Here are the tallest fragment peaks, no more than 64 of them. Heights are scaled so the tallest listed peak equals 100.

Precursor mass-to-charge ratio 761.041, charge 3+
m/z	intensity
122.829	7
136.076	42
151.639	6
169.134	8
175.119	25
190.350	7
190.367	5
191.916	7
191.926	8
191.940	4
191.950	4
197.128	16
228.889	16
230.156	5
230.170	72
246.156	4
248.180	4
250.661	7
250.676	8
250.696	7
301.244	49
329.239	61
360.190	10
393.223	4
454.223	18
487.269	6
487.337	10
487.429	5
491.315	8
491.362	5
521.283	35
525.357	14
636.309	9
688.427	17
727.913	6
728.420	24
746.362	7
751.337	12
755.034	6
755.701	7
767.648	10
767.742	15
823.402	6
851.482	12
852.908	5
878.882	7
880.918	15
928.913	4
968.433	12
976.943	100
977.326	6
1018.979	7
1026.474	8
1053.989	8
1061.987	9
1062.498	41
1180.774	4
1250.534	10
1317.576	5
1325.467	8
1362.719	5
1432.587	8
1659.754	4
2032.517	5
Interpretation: [TMT6plex]-VPVYYYGTSDRDDFQAR (near certain, 99%)
Formula: C100[13C]4H150N25[15N]O32 | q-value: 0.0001 | Species: Lacticaseibacillus rhamnosus | Measured neutral mass: 2280.101 Da | Order not fixed by the main ion series: P2-V3, Y6-D10, F14-Q15
Fragment assignments:
175.119  y1
246.156  y2
521.283  y4
636.309  y5
751.337  y6
454.223  y7(2+)
878.882  y14(2+)
976.943  y16(2+)
329.239  b1
525.357  b3
688.427  b4
851.482  b5
823.402  b12(2+)
880.918  b13(2+)
1250.534  y11-NH3
968.433  y16-NH3(2+)
301.244  a1
755.034  precursor-H2O(3+)
169.134  internal PV-CO
197.128  internal PV
360.190  internal PVY
136.076  Imm-Y
230.170  tag ion

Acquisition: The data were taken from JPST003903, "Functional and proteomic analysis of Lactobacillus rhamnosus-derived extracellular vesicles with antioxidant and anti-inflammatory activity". Sample source (organism): Lacticaseibacillus rhamnosus. Conditions of this sample: strain: BS-Pro-8 (KCTC 15876BP); material: bacterial vesicles (extracellular vesicles and cell-derived vesicles, pooled); method: TMT 6-plex, nano-LC C18, Orbitrap Exploris 480; tmt channels: extracellular vesicles and cell-derived vesicles. Protease used: trypsin. These are HCD spectra.